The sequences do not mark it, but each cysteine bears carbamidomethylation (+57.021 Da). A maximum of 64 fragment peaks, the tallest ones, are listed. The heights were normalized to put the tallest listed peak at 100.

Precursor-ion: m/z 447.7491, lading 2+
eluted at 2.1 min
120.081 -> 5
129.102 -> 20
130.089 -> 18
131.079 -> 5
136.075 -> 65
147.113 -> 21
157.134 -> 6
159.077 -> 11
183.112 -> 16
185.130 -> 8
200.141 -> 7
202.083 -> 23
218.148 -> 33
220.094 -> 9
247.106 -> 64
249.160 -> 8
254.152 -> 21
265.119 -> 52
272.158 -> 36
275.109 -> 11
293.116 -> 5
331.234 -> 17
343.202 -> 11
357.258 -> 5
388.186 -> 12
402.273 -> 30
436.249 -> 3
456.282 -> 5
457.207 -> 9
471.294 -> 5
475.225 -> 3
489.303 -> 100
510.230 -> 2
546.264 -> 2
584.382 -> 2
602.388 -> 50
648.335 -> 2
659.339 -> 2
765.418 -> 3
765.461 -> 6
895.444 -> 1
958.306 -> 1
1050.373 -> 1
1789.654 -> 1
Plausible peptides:
1) EYLSALAK: 99%
Modified residues: none; Molecular formula: C41H67N9O13; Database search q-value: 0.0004; Stretches of unproven order: none
Explained peaks: 129.102: y1-H2O+ | 130.089: y1-NH3+ | 136.075: immonium Y | 147.113: y1+ | 157.134: internal-AL-CO | 159.077: internal-SA | 185.130: internal-AL | 200.141: y2-H2O+ | 218.148: y2+ | 265.119: a2+ | 293.116: b2+ | 331.234: y3+ | 343.202: internal-SALA | 388.186: b3-H2O+ | 402.273: y4+ | 471.294: y5-H2O+ | 475.225: b4-H2O+ | 489.303: y5+ | 546.264: b5-H2O+ | 584.382: y6-H2O+ | 602.388: y6+ | 659.339: b6-H2O+ | 765.461: y7+

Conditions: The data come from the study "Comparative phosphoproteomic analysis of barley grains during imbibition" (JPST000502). Sample details: organism: Hordeum vulgare; strain: Golden Promise; material: embryo; extract: phosphopeptide enrichment (HAMMOC, titania). Proteins were subjected to digestion with trypsin. Instrument: TripleTOF 5600.